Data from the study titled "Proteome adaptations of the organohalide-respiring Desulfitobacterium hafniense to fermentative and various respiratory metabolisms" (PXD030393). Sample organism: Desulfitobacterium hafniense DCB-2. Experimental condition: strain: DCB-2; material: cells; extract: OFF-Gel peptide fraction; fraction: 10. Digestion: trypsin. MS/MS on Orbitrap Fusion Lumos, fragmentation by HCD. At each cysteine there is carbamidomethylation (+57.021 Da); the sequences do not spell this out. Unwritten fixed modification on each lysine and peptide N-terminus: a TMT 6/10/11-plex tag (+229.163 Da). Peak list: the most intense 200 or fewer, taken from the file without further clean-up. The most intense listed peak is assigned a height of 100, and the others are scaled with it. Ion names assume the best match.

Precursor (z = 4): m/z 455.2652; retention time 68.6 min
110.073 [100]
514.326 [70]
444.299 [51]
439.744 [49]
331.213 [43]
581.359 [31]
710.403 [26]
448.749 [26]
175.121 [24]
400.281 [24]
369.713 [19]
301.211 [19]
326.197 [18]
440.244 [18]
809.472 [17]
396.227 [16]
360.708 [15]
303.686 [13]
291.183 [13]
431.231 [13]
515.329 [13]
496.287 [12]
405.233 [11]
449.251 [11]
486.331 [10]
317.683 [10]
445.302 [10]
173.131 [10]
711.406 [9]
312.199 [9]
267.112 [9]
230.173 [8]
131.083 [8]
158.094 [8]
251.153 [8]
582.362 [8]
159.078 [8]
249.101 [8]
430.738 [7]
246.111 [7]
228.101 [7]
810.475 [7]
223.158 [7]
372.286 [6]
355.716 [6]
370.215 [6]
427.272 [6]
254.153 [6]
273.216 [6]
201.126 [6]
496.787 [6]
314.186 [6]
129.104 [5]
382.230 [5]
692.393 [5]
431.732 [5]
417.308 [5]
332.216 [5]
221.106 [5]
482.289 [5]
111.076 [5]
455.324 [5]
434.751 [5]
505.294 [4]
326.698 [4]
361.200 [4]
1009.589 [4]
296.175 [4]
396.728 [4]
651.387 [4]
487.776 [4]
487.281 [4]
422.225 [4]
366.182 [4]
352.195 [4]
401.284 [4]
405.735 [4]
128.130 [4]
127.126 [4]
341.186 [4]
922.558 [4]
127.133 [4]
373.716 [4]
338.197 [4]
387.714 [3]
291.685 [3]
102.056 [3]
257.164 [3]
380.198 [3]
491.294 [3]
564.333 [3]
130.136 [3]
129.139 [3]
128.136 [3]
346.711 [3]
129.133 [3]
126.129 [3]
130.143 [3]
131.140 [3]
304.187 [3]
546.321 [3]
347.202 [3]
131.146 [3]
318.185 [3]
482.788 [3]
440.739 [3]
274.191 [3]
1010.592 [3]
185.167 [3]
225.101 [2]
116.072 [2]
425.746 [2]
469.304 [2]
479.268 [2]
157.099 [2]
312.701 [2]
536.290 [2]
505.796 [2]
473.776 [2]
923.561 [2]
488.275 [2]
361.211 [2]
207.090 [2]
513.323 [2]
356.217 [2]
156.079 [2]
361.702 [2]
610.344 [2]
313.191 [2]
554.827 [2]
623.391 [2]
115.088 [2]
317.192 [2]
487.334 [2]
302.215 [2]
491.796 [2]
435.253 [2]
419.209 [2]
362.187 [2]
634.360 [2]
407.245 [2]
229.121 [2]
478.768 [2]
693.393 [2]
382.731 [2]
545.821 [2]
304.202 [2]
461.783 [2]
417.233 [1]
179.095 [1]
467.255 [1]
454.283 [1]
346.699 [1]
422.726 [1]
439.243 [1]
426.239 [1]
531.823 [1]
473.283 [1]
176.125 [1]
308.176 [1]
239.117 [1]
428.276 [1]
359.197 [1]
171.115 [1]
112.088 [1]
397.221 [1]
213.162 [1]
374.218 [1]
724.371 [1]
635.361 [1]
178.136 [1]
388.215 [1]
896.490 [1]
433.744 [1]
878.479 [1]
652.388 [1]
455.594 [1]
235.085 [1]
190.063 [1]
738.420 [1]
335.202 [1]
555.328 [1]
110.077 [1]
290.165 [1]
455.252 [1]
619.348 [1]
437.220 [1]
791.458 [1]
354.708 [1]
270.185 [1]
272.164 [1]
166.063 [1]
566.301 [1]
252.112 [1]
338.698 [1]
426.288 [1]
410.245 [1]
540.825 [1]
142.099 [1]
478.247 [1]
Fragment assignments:
175.12  y1 +R
274.19  y2 +V
331.21  y3 +G
444.30  y4 +L
581.36  y5 +H
291.18  y5++
710.40  y6 +E
809.47  y7 +V
922.56  y8 +L
461.78  y8++
1009.59  y9 +S
301.21  b1 +A
400.28  b2 +V
514.33  b3 +N
651.39  b4 +H
326.20  b4++
738.42  b5 +S
369.71  b5++
405.23  b6++ +A
896.49  b7 +S
448.75  b7++
505.29  b8++ +L
554.83  b9++ +V
619.35  b10++ +E
158.09  y1-NH3
257.16  y2-NH3
314.19  y3-NH3
426.29  y4-H2O
427.27  y4-NH3
564.33  y5-NH3
692.39  y6-H2O
346.70  y6-H2O++
634.36  b4-NH3
317.19  b4-H2O++
317.68  b4-NH3++
360.71  b5-H2O++
361.20  b5-NH3++
396.23  b6-H2O++
878.48  b7-H2O
439.74  b7-H2O++
496.29  b8-H2O++
545.82  b9-H2O++
610.34  b10-H2O++
273.22  a1
372.29  a2
486.33  a3
623.39  a4
129.10  internal GV-CO
131.08  internal SA-CO
157.10  internal GV
159.08  internal SA
171.12  internal LG
173.13  internal SL-CO
185.17  internal LV-CO
201.13  internal SL
207.09  internal HS-H2O
213.16  internal LV
223.16  internal HL-CO
225.10  internal HS
228.10  internal SAS-H2O
229.12  internal VE
239.12  internal EH-CO
246.11  internal SAS
249.10  internal EH-H2O
251.15  internal HL
252.11  internal NH
254.15  internal ASL-H2O
267.11  internal EH
270.19  internal LGV
272.16  internal ASL
308.18  internal HLG
359.20  internal SASL
362.19  internal EHL-H2O
366.18  internal VEH
380.20  internal EHL
407.25  internal HLGV
437.22  internal EHLG
479.27  internal LVEH
102.06  imm E
110.07  imm H
112.09  imm R-NH3
230.17  tag ion
126.13  tag reporter
127.13  tag reporter
127.13  tag reporter
128.13  tag reporter
128.14  tag reporter
129.13  tag reporter
129.14  tag reporter
130.14  tag reporter
130.14  tag reporter
131.14  tag reporter
131.15  tag reporter
111.08  imm H isotope
176.13  y1 isotope
291.69  y5++ isotope
302.22  b1 isotope
318.19  b4-NH3++ isotope
326.70  b4++ isotope
332.22  y3 isotope
361.21  b5-H2O++ isotope
361.70  b5-NH3++ isotope
370.22  b5++ isotope
396.73  b6-H2O++ isotope
401.28  b2 isotope
405.74  b6++ isotope
428.28  y4-NH3 isotope
440.24  b7-H2O++ isotope
445.30  y4 isotope
449.25  b7++ isotope
487.33  a3 isotope
496.79  b8-H2O++ isotope
505.80  b8++ isotope
515.33  b3 isotope
555.33  b9++ isotope
582.36  y5 isotope
635.36  b4-NH3 isotope
652.39  b4 isotope
693.39  y6-H2O isotope
711.41  y6 isotope
810.48  y7 isotope
923.56  y8 isotope
1010.59  y9 isotope
Candidates, best first:
#1 AVNHSASLVEHLGVR (firm, 99%)
Modified residues: only the fixed ones | Elemental formula: C76[13C]4H133N24[15N]O23 | Precursor mass error: +11.3 ppm | Backbone bonds with an ion: 14 of 14 | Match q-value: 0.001 | Source protein: Methyl-accepting chemotaxis sensory transducer with Cache sensor (Dhaf_0079, B8FY43) | Organism: Desulfitobacterium hafniense | Neutral mass: 1817.032 Da | Order not fixed by the main ion series: none